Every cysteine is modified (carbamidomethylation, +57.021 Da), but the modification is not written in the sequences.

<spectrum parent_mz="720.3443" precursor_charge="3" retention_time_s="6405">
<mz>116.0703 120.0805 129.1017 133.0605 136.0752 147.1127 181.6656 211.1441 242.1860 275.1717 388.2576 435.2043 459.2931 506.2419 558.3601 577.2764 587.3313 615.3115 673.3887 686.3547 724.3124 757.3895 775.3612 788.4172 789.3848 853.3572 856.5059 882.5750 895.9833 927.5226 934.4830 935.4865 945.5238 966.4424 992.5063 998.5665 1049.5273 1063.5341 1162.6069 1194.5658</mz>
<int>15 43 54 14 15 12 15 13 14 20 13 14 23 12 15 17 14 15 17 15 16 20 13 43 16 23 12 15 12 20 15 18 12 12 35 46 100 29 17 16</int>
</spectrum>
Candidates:
- LNEYSAIDFTGDSSAVYPLP, probability 0.60
- none of these, probability 0.40
Measured neutral mass: 2158.011 Da
Annotation:
mz,ion
116.07,y(1)
120.08,imm F
136.08,imm Y
211.14,y(2)-H2O
Probably mixed in: LKPAFEGLAALGGFDDVALQK [z=3] - y(1) 147.11, b(2) 242.19, y(2) 275.17, y(3) 388.26, y(4) 459.29, y(5) 558.36, y(6) 673.39, y(7) 788.42, y(8) 935.49, y(9) 992.51, b(10) 998.57, y(10) 1049.53, y(11) 1162.61

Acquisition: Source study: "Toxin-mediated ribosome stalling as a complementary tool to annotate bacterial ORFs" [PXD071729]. Taxonomy: Mycobacterium tuberculosis H37Rv. Proteins were digested with trypsin. Spectrometer: Orbitrap Eclipse.